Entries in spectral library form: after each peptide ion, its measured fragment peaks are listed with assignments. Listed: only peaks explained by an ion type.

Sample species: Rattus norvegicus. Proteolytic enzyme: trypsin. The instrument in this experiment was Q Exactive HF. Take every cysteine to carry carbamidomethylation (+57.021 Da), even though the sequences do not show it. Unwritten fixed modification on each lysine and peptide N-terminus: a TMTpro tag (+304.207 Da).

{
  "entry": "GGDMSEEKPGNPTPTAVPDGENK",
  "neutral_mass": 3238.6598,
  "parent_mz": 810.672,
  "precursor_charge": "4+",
  "mz": [171.112, 181.097, 185.092, 199.107, 213.087, 252.134, 269.124, 270.108, 270.145, 305.214, 369.213, 399.151, 451.319, 467.224, 473.251, 534.284, 565.362, 665.325, 694.405, 734.345, 751.426, 752.356, 866.453, 881.399, 945.493, 963.505, 1010.441, 1062.574, 1331.712, 1414.749, 1424.734, 1442.743, 1596.818, 1682.865, 1693.838, 1710.859, 1807.913, 1880.965, 1890.946, 1908.960, 2089.047, 2160.084, 2277.167],
  "intensity": [4, 6, 2, 4, 4, 7, 7, 2, 6, 4, 3, 3, 7, 4, 2, 5, 10, 4, 2, 2, 12, 3, 7, 4, 2, 71, 5, 4, 3, 11, 7, 100, 7, 5, 3, 54, 3, 6, 12, 30, 3, 5, 3],
  "label": ["internal AV", "internal PT-H2O", "internal PD-CO", "internal PT", "internal PD", "internal PTA-H2O", "internal PGN", "internal PDG", "internal PTA", "cleaved tag", "internal PTAV", "internal PDGE", "y1", "internal PGNPT", "y6-H2O^2", "b3", "y2", "b4", "y3", "b5-H2O", "y4", "b5", "y5", "b6", "y6-H2O", "y6", "b7", "y7", "y10", "y11-H2O", "b8-H2O", "b8", "b10", "y14-H2O", "b11-NH3", "b11", "b12", "a13", "b13-H2O", "b13", "b15-H2O", "b16-H2O", "b17"]
}
Confidence: confident, 99%

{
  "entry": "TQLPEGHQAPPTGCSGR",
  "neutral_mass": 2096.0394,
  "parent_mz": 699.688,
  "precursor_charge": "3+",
  "mz": [110.071, 167.093, 175.119, 195.088, 284.124, 305.214, 323.146, 367.666, 406.262, 534.322, 549.242, 619.410, 620.280, 647.405, 693.687, 734.325, 813.365, 814.351, 831.377, 873.500, 902.415, 930.522, 952.962, 1013.448, 1030.474, 1039.586, 1067.580, 1167.646, 1195.638, 1224.557, 1248.666, 1266.676, 1450.646, 1922.926],
  "intensity": [33, 8, 7, 4, 3, 9, 3, 4, 4, 10, 3, 4, 5, 34, 12, 15, 3, 11, 100, 10, 34, 25, 4, 4, 17, 18, 22, 7, 28, 3, 5, 12, 10, 20],
  "label": ["immonium H", "internal GH-CO", "y1", "internal GH", "internal PEG", "cleaved tag", "internal GHQ", "y7^2", "b1", "b2", "internal PEGHQ", "a3", "internal PEGHQA", "b3", "precursor-H2O^3", "y7", "y8-H2O", "y8-NH3", "y8", "b5", "y9", "b6", "b16-H2O^2", "y10-NH3", "y10", "a7", "b7", "a8", "b8", "y12", "b9-H2O", "b9", "y14", "b16"]
}
Confidence: confident, 99%